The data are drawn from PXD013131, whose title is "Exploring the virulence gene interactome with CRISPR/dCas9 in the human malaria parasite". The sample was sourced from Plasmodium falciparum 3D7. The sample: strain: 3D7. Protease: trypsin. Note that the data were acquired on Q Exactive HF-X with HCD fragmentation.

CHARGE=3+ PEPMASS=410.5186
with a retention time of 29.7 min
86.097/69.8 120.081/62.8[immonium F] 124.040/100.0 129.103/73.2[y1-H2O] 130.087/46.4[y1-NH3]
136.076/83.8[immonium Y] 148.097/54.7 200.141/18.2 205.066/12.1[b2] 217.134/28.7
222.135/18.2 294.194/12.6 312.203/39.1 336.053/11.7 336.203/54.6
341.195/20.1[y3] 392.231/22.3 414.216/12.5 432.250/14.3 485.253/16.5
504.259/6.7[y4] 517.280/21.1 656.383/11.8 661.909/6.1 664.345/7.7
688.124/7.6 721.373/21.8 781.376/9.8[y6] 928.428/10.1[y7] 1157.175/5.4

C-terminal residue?
Lysine, written K.

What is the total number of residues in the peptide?
10 residues.

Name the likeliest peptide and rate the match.
GM[+15.9949]PFNYYHGK 0.99

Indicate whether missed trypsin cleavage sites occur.
No, none.